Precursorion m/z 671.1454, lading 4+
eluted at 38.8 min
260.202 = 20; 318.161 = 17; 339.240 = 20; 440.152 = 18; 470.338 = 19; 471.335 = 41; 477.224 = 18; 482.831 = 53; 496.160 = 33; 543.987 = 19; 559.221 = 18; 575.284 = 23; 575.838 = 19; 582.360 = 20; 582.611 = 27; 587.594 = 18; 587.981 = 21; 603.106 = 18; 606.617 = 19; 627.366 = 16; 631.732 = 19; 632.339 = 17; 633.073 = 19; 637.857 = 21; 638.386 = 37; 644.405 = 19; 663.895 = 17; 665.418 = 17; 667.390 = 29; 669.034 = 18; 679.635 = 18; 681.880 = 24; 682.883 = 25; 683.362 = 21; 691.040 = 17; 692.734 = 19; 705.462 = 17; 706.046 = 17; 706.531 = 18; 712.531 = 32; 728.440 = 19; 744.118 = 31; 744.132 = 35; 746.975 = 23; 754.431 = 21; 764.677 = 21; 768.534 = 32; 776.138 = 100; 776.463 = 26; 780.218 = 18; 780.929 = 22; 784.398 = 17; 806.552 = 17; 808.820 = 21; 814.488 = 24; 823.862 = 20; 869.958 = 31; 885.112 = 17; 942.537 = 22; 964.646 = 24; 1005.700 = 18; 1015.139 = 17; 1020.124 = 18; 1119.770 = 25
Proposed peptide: [Acetyl]-AQNPSNMEPLRKPLVPVKGIPLIK (90%)
Elemental formula: C122H209N33O32S
Monoisotopic mass: 2680.5462 Da
Error: +2.3 ppm
Share of listed intensity explained: 21%
Protein: Sulfotransferase (Q9R1S5)
Residues: 2-25
Taxon: Mus musculus
Precursor neutral mass: 2680.552 Da
Order not shown by the fragments: A1-N3, P4-M7, E8-V15, P16-V17, K18-I20, P21-L22, I23-K24
Fragment assignments:
260.202	y2
470.338	y4
482.831	y9++
582.360	y21++++
582.611	y21++++ isotope
633.073	y17+++
768.534	y7
776.138	y21+++
964.646	y9

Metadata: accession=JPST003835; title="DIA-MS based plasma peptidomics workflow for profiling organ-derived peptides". The analysed material came from Mus musculus. Sample details: material: liver; extract: endogenous peptide extract. Note that the peptides were measured with no protease digestion. Measurements were performed with timsTOF HT as the instrument.